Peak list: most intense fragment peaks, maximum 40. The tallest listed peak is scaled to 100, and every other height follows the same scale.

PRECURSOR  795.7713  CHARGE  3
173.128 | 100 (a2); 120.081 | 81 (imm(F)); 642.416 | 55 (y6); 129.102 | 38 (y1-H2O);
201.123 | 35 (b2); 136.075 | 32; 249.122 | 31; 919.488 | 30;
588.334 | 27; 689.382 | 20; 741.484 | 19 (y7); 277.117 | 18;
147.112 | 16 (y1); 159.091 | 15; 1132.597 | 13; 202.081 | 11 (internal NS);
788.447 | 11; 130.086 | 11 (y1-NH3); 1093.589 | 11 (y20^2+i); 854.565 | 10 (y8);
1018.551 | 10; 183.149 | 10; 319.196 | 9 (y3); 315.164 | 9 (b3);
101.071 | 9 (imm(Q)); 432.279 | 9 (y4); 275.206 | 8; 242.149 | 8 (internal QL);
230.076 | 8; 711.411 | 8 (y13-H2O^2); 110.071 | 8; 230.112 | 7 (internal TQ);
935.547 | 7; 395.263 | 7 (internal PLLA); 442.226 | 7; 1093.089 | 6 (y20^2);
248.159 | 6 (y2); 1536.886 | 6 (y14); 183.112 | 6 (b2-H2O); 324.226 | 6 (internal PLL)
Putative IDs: {"TVNSDGFKPNLETQLVPLLATK": 0.90}
Modifications: none
Calculated mass: 2384.2951 Da
Precursor neutral mass: 2384.292 Da

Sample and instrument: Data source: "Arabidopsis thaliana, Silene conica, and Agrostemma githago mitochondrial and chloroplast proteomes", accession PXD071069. Sample conditions: organism: Arabidopsis thaliana; strain: Col-0; material: purified chloroplasts from rosette leaves; time: about 9 weeks after sowing; medium: potting mix, short day (10 h light); extract: PreOmics iST lysis, S-trap tryptic digest. Protease: trypsin. Measured on Q Exactive HF (HCD).